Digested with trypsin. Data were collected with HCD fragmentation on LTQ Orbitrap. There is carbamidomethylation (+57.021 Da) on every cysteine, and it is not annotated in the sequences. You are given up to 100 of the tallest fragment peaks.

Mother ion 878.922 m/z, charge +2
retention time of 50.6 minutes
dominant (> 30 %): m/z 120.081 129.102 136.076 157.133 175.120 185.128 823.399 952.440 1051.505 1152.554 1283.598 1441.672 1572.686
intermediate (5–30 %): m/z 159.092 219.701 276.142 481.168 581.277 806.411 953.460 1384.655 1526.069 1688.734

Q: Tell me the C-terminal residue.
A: Arginine, written R.

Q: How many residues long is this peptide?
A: 15 residues long.

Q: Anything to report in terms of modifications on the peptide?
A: No, nothing to report.

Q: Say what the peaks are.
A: 1152.554 y9 | 1441.672 y12 | 1051.505 y8 | 952.440 y7 | 1283.598 y10 | 157.133 a2 | 185.128 b2 | 175.120 y1 | 1572.686 y13 | 136.076 Y immonium | 823.399 y6 | 1384.655 y11 | 581.277 y4

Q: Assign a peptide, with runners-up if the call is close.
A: AIMGTMTVEEIYQDR, probability 99%

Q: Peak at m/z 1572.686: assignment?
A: It is y13 at m/z 1572.686: the last 13 residues (MGTMTVEEIYQDR), charge 1+.